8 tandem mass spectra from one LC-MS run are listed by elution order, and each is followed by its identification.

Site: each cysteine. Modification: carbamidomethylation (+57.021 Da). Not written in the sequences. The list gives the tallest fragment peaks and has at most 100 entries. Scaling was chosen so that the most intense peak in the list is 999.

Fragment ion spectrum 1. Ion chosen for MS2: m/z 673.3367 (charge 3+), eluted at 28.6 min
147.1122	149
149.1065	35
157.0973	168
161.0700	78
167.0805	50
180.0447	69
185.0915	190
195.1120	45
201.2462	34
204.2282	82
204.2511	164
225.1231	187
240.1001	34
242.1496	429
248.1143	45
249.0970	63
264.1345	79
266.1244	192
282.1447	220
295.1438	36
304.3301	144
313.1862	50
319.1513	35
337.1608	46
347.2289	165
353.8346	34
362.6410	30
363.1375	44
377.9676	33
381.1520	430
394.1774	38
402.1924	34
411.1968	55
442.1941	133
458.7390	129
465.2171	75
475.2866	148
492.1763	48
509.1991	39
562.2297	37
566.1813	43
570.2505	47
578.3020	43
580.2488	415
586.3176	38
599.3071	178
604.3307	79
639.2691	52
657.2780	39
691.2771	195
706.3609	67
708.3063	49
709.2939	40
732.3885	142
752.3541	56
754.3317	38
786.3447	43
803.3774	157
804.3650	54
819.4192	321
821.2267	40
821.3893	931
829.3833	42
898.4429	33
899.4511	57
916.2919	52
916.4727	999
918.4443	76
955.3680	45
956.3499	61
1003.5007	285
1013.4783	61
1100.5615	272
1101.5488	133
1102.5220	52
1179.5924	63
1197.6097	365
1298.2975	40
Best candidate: LQAQHQDPPSPSQEQSIK, very high, 99%
Modifications: none
Theoretical neutral mass: 2016.9865 Da
Error: +0.9 ppm
Intensity explained: 74%
Cleavages seen: 14 of 17
Source protein: Plugin (AGAP009368, D2K8K7)
Position in protein: 366-383
Annotated peaks: 147.11 y1, 347.23 y3, 475.29 y4, 604.33 y5, 732.39 y6, 819.42 y7, 916.47 y8, 458.74 y8++, 1003.50 y9, 1100.56 y10, 1197.61 y11, 599.31 y11++, 242.15 b2, 313.19 b3, 578.30 b5, 706.36 b6, 821.39 b7, 411.20 b7++, 918.44 b8, 1102.52 b10, 586.32 y5-H2O, 899.45 y8-NH3, 1179.59 y11-H2O, 225.12 b2-NH3, 803.38 b7-H2O, 804.37 b7-NH3, 402.19 b7-H2O++, 157.10 int(PS-CO), 167.08 int(PS-H2O), 185.09 int(PS), 195.11 int(PP), 264.13 int(PPS-H2O), 266.12 int(QH), 282.14 int(PPS), 337.16 int(AQH), 381.15 int(HQD), 442.19 int(PSQE), 465.22 int(QAQH), 570.25 int(PSQEQ), 657.28 int(PSQEQS)

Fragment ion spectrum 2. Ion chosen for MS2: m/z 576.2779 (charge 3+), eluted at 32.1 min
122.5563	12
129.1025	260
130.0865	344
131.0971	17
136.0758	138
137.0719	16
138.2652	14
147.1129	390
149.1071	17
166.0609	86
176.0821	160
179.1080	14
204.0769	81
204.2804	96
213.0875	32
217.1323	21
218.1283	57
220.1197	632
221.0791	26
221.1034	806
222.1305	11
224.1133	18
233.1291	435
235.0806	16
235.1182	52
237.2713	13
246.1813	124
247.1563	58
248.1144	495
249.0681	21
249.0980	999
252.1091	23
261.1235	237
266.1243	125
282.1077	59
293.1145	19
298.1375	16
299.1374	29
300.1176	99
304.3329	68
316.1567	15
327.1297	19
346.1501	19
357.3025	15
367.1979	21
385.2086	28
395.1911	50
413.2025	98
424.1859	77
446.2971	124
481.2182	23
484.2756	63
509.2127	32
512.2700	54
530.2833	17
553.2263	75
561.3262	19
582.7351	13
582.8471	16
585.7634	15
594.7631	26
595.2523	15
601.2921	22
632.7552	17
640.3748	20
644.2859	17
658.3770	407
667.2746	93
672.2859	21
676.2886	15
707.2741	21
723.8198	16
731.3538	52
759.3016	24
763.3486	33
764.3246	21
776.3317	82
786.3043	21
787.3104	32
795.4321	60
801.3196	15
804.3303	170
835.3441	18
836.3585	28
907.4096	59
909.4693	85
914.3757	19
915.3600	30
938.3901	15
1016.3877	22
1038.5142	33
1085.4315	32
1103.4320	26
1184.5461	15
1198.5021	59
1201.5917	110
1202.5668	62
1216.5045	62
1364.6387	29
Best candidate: QHPYYENHPDSLVK, very high, 99%
Modifications: none
Theoretical neutral mass: 1725.8111 Da
Error: +0.5 ppm
Intensity explained: 63%
Cleavages seen: 11 of 13
Source protein: Plugin (AGAP009368, D2K8K7)
Position in protein: 418-431
Annotated peaks: 147.11 y1, 246.18 y2, 446.30 y4, 561.33 y5, 658.38 y6, 795.43 y7, 909.47 y8, 1038.51 y9, 1201.59 y10, 601.29 y10++, 1364.64 y11, 731.35 y12++, 266.12 b2, 129.10 y1-H2O, 130.09 y1-NH3, 640.37 y6-H2O, 1184.55 y10-NH3, 248.11 b2-H2O, 249.10 b2-NH3, 346.15 b3-NH3, 509.21 b4-NH3, 672.29 b5-NH3, 801.32 b6-NH3, 914.38 b7-H2O, 915.36 b7-NH3, 632.76 b10-NH3++, 213.09 int(PD), 224.11 int(NH-CO), 233.13 int(PY-CO), 235.12 int(HP), 252.11 int(NH), 261.12 int(PY), 282.11 int(PDS-H2O), 293.11 int(YE), 300.12 int(PDS), 413.20 int(PDSL), 424.19 int(PYY), 512.27 int(PDSLV), 553.23 int(PYYE), 667.27 int(PYYEN), 804.33 int(PYYENH), 136.08 Y immonium

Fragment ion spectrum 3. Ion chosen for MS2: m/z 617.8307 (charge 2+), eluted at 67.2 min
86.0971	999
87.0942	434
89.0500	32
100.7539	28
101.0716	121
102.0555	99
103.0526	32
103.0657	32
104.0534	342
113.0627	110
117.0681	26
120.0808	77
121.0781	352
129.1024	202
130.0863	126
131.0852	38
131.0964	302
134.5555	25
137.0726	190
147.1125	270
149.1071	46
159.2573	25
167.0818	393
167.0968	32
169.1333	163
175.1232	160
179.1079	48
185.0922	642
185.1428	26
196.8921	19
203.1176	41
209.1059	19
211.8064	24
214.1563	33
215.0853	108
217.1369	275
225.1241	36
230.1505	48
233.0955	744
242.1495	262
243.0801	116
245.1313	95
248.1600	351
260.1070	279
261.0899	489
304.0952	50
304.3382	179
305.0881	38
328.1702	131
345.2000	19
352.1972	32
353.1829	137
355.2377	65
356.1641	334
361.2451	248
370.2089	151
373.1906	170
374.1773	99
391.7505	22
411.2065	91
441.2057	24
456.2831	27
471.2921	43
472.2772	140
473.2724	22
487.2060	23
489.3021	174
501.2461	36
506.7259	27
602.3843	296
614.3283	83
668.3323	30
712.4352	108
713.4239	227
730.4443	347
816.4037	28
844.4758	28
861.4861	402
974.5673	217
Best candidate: EMLMQLQLTK, very high, 99%
Modifications: none
Theoretical neutral mass: 1233.6461 Da
Error: +0.6 ppm
Intensity explained: 64%
Cleavages seen: 8 of 9
Source protein: Plugin (AGAP009368, D2K8K7)
Position in protein: 500-509
Annotated peaks: 147.11 y1, 248.16 y2, 361.25 y3, 489.30 y4, 602.38 y5, 730.44 y6, 861.49 y7, 974.57 y8, 261.09 b2, 374.18 b3, 129.10 y1-H2O, 130.09 y1-NH3, 230.15 y2-H2O, 471.29 y4-H2O, 472.28 y4-NH3, 712.44 y6-H2O, 713.42 y6-NH3, 243.08 b2-H2O, 356.16 b3-H2O, 487.21 b4-H2O, 102.06 a1, 233.10 a2, 214.16 int(QL-CO), 217.14 int(ML-CO), 242.15 int(QL), 245.13 int(ML), 260.11 int(MQ), 370.21 int(QLQ), 373.19 int(LMQ), 456.28 int(LQLT), 501.25 int(MQLQ), 86.10 L/I immonium, 101.07 Q immonium, 104.05 M immonium

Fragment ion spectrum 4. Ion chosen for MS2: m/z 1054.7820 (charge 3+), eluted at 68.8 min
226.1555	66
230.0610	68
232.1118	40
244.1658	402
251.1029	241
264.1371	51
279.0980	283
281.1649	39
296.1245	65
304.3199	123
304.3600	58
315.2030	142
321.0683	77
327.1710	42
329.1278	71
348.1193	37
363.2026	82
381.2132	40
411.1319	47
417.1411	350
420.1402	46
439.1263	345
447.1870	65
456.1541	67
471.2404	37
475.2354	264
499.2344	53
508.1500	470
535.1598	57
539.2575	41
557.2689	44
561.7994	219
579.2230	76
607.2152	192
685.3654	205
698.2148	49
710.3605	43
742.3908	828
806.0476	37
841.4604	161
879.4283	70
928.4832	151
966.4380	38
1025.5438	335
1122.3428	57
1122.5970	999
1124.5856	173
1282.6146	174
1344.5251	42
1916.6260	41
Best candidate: DYCCVPAGTTFYNNGCCPPSVGPICAPK, high, 90%
Modifications: only the fixed ones
Theoretical neutral mass: 3161.3174 Da
Error: +2.2 ppm
Intensity explained: 66%
Cleavages seen: 13 of 27
Source protein: Ultrahigh sulfur keratin-associated protein (A0A903XL31)
Position in protein: 218-245
Annotated peaks: 244.17 y2, 315.20 y3, 475.24 y4, 685.37 y6, 742.39 y7, 841.46 y8, 928.48 y9, 1025.54 y10, 1122.60 y11, 561.80 y11++, 1282.61 y12, 279.10 b2, 439.13 b3, 698.21 b5, 226.16 y2-H2O, 251.10 a2, 411.13 a3, 321.07 int(CC), 329.13 int(CAP), 381.21 int(PPSV)

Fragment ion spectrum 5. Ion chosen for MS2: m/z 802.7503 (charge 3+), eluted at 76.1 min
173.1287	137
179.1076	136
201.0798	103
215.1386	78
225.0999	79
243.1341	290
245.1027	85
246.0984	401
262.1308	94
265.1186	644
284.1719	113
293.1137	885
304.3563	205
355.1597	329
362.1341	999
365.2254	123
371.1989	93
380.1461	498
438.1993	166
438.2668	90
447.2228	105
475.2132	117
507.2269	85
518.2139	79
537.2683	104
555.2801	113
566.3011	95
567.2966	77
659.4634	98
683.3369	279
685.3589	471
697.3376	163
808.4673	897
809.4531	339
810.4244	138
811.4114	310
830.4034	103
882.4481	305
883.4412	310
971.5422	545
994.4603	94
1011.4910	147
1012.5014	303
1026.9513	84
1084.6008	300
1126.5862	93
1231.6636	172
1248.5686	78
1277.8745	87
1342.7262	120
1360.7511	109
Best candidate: YESIPAGETVQFIYPINLSHK, high, 90%
Modifications: none
Theoretical neutral mass: 2405.2267 Da
Error: +1.0 ppm
Intensity explained: 50%
Cleavages seen: 8 of 20
Source protein: Transglutaminase (AGAP009099, D2K8K8)
Position in protein: 702-722
Annotated peaks: 284.17 y2, 371.20 y3, 808.47 y7, 971.54 y8, 1084.60 y9, 1231.66 y10, 293.11 b2, 380.15 b3, 1342.73 y11-NH3, 362.13 b3-H2O, 475.21 b4-H2O, 265.12 a2, 225.10 int(SH), 355.16 int(PAGE), 555.28 int(PAGETV)

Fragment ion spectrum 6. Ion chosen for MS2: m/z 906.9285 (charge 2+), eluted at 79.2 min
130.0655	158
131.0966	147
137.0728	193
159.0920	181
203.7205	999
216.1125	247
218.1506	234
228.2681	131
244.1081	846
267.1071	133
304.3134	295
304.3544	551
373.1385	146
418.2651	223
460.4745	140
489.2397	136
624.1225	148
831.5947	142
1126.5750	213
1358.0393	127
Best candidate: GWAENEEMTSFLTVAK, high, 90%
Modifications: none
Theoretical neutral mass: 1811.8400 Da
Error: +1.3 ppm
Intensity explained: 39%
Cleavages seen: 4 of 15
Source protein: Cytosol aminopeptidase (1281173, Q7PYI2)
Position in protein: 252-267
Annotated peaks: 218.15 y2, 418.27 y4, 1126.58 y10, 244.11 b2, 216.11 a2, 373.14 int(ENE), 159.09 W immonium

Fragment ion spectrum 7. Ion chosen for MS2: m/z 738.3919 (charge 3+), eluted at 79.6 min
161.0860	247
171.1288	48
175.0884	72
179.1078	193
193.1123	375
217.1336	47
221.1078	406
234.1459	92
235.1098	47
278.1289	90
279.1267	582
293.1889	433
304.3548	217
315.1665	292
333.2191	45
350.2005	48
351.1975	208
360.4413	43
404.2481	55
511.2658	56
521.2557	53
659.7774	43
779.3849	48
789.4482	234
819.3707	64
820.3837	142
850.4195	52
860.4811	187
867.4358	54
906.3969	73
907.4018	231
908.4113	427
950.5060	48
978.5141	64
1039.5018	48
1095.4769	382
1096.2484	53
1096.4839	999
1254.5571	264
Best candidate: KADPYGFAKDFLAGGISAAVSK, high, 90%
Modifications: none
Theoretical neutral mass: 2212.1528 Da
Error: +0.5 ppm
Intensity explained: 15%
Cleavages seen: 9 of 21
Annotated peaks: 234.15 y2, 333.22 y3, 404.25 y4, 789.45 y9, 860.48 y10, 315.17 b3, 779.38 b7, 850.42 b8, 978.51 b9

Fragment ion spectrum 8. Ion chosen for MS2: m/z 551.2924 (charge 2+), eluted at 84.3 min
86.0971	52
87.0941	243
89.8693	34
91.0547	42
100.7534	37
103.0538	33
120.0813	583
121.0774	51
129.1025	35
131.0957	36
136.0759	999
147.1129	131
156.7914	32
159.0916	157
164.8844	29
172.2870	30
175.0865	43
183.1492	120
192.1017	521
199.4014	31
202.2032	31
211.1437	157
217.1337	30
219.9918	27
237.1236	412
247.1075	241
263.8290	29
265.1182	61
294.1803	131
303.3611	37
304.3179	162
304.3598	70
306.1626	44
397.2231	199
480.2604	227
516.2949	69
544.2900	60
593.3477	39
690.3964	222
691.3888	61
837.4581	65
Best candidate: YTFPLWFK, very high, 99%
Modifications: none
Theoretical neutral mass: 1100.5695 Da
Error: +0.7 ppm
Intensity explained: 69%
Cleavages seen: 6 of 7
Source protein: Glucosylceramidase (1281524, Q7PXX9)
Position in protein: 327-334
Annotated peaks: 147.11 y1, 294.18 y2, 480.26 y3, 593.35 y4, 690.40 y5, 837.46 y6, 265.12 b2, 129.10 y1-H2O, 247.11 b2-H2O, 237.12 a2, 183.15 int(PL-CO), 211.14 int(PL), 397.22 int(PLW), 544.29 int(FPLW), 86.10 L/I immonium, 120.08 F immonium, 136.08 Y immonium, 159.09 W immonium

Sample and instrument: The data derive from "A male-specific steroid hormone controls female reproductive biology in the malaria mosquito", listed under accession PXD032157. Sample source (organism): Anopheles gambiae str. PEST. The study asks which steroid hormones control female post-mating biology in Anopheles gambiae and identifies a male-specific ecdysteroid (3D20E) and its activating phosphatase. For proteomics, 15N-labelled virgin females were mated to unlabelled males, and female atria were collected at 3, 12 and 24 hours post-mating, alongside virgin atria and virgin male accessory glands, to identify male ejaculate proteins. Soluble (supernatant) and insoluble (pellet) fractions were analysed separately. Sample conditions: material: female atrium (lower reproductive tract); treatment: mated to unlabelled male; time: 24 hours post-mating; extract: pellet (insoluble fraction). Protease for the digest: trypsin. Peptides were fragmented with HCD and the spectra were recorded on Q Exactive HF.